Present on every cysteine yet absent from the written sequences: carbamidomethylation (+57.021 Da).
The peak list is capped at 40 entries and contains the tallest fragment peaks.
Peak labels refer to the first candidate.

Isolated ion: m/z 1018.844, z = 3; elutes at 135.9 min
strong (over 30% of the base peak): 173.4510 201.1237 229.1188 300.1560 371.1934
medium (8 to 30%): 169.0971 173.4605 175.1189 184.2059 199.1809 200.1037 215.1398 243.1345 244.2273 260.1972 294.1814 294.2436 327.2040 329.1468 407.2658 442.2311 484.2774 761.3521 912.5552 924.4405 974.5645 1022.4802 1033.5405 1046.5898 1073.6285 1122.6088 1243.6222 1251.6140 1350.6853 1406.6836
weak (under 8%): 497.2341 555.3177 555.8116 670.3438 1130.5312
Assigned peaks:
260.1972 y2
407.2658 y3
1033.5405 y9
1251.6140 y11
1350.6853 y12
229.1188 b2
300.1560 b3
371.1934 b4
484.2774 b5
555.3177 b6
1130.5312 b11
1243.6222 b12
1406.6836 b13
201.1237 a2
200.1037 internal AQ
327.2040 internal AAIA
Proposed peptides: {"DLAAIAMSYGHIYVAQVSMGANQQQFIK": "probable, 90%"}
Modifications: none | Calculated monoisotopic mass: 3053.5103 Da | Cleavages seen: 13 of 27 | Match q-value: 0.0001 | Observed mass: 3053.510 Da | Order not shown by the fragments: D1-L2, M7-H11, V14-Q16, S18-M19, G20-Q25, I27-K28

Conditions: The specimen is from Fusobacterium nucleatum subsp. nucleatum ATCC 23726. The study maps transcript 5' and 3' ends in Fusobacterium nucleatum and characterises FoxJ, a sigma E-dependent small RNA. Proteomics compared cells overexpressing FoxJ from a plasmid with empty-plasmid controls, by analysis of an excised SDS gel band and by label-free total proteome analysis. Experimental condition: strain: ATCC 23726; material: cells; genome: NZ_CP028109.1. Enzyme: trypsin. Acquisition: HCD on Orbitrap Fusion.